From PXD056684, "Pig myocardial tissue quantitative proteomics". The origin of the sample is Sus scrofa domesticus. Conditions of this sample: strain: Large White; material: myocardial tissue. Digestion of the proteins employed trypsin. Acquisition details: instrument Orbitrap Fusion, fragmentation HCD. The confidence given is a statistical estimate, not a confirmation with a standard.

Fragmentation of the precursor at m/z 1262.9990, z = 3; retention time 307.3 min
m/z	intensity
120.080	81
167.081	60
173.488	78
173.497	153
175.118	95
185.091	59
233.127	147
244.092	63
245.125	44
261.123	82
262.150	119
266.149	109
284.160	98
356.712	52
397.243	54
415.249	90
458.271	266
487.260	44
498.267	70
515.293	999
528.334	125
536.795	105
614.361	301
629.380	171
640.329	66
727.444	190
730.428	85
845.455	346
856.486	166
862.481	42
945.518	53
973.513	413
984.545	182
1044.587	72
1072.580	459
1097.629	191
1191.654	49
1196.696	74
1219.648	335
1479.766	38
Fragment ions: immonium F at 120.08 | internal PS-H2O at 167.08 | y1+ at 175.12 | internal PS at 185.09 | internal PY-CO at 233.13 | internal DQ at 244.09 | y2-NH3+ at 245.13 | internal PY at 261.12 | y2+ at 262.15 | internal PSV-H2O at 266.15 | internal PSV at 284.16 | b2-H2O+ at 397.24 | b2+ at 415.25 | y4+ at 458.27 | y5-NH3+ at 498.27 | y5+ at 515.29 | b3+ at 528.33 | y6+ at 614.36 | b4+ at 629.38 | internal PSVLNE at 640.33 | y7+ at 727.44 | b5+ at 730.43 | b6+ at 845.46 | y8+ at 856.49 | a7+ at 945.52 | b7+ at 973.51 | y9+ at 984.55 | a8+ at 1044.59 | b8+ at 1072.58 | y10+ at 1097.63 | a9+ at 1191.65 | y11+ at 1196.70 | b9+ at 1219.65 | b11+ at 1479.77
Candidate: [TMT6plex]-GQLTTDQVFPYPSVLNEDQTQVLQELVGPVSR
Posterior probability: 0.99
Modifications: a TMT 6/10/11-plex tag on the N-terminus
Elemental formula: C165[13C]4H269N42[15N]O55
Monoisotopic mass: 3785.9679 Da
Bonds covered: 19 of 31
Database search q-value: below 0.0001
From protein: Very long-chain specific acyl-CoA dehydrogenase, mitochondrial (ACADVL, A0A0B8RTA8)
Location: 77-108
Species: Sus scrofa
Neutral mass: 3785.975 Da